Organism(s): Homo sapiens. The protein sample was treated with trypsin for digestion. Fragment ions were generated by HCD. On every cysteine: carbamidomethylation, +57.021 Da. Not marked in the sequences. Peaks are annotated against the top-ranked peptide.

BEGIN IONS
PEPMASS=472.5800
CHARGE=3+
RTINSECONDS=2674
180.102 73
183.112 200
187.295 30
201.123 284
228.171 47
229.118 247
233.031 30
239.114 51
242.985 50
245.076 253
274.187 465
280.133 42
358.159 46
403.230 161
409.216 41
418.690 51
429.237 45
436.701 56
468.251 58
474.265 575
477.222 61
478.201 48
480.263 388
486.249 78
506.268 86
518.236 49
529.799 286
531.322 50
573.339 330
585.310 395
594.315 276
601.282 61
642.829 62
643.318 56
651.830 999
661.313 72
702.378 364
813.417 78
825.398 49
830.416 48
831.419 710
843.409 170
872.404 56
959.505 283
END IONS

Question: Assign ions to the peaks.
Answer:
mz,ion
651.830,y11++
831.419,y7+
474.265,y4+
274.187,y2+
585.310,y10-H2O++
480.263,y8++
702.378,y6+
573.339,y5+
529.799,y9++
201.123,a2+
959.505,y8+
594.315,y10++
245.076,int(DE)
229.118,b2+
843.409,b7+
403.230,y3+
813.417,y7-H2O+
642.829,y11-H2O++
643.318,y11-NH3++
825.398,b7-H2O+
228.171,int(VK)
358.159,b3+

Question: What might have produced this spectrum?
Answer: LDEVKEQ(deam)VAEVR 90%